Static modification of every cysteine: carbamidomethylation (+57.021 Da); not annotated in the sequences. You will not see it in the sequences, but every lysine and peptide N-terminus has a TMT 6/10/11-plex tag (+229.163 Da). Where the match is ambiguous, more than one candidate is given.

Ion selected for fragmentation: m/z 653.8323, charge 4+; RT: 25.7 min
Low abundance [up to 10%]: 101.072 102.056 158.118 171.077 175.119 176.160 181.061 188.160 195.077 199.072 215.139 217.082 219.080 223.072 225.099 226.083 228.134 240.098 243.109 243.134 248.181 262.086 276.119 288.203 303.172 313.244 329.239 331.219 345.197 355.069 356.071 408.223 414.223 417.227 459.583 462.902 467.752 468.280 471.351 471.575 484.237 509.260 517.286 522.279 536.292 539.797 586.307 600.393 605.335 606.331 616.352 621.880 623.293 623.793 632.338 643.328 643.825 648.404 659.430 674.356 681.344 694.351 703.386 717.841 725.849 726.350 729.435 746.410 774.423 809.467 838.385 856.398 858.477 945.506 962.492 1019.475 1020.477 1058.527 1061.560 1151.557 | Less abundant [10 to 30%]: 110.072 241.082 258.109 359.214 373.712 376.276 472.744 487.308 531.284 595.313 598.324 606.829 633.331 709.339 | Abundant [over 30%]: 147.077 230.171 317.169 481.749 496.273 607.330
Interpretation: EHHLSEVQNM[Oxidation]ASEEKLEQ
Confidence: very strong, 99%
Runners-up: none found
Chemical formula: C104[13C]8H180N28[15N]2O39S | Mass error: +1.8 ppm | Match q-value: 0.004 | Taxon: Mus musculus
Annotated peaks:
| m/z | ion |
|---|---|
| 101.072 | immonium Q |
| 102.056 | immonium E |
| 110.072 | immonium H |
| 147.077 | y1 |
| 199.072 | int. SE-H2O |
| 215.139 | int. LE-CO |
| 217.082 | int. SE |
| 219.080 | int. M[Oxidation]A |
| 228.134 | int. VQ |
| 230.171 | tag ion |
| 243.109 | int. QN |
| 243.134 | int. LE |
| 258.109 | y2-H2O |
| 262.086 | int. NM[Oxidation] |
| 276.119 | y2 |
| 317.169 | b3²⁺ |
| 331.219 | a1 |
| 359.214 | b1 |
| 373.712 | b4²⁺ |
| 408.223 | b5-H2O²⁺ |
| 417.227 | b5²⁺ |
| 468.280 | a2 |
| 471.351 | int. KL |
| 472.744 | b6-H2O²⁺ |
| 481.749 | b6²⁺ |
| 484.237 | b10³⁺ |
| 487.308 | int. EK |
| 496.273 | b2 |
| 522.279 | b7-H2O²⁺ |
| 531.284 | b7²⁺ |
| 586.307 | b8-H2O²⁺ |
| 595.313 | b8²⁺ |
| 600.393 | int. EKL |
| 605.335 | a3 |
| 616.352 | int. EEK |
| 633.331 | b3 |
| 643.328 | b9-H2O²⁺ |
| 643.825 | b9-NH3²⁺ |
| 703.386 | int. SEEK |
| 725.849 | b10²⁺ |
| 726.350 | b10²⁺ iso1 |
| 729.435 | y4-NH3 |
| 746.410 | b4 |
| 858.477 | y5-NH3 |
| 962.492 | b6 |
| 1061.560 | b7 |

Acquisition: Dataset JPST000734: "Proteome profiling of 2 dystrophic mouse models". The biological material was derived from Mus musculus. Recorded for this sample: strain: C57BL/6 background; material: tibialis anterior muscle; health: mixed: healthy and Duchenne muscular dystrophy models; time: 80 weeks of age; multiplexed genotypes: wild type, mdx, mdx52 (3 mice each); fraction: IEF fraction 56. Proteins were digested with trypsin. Instrument and fragmentation method: Q Exactive, HCD.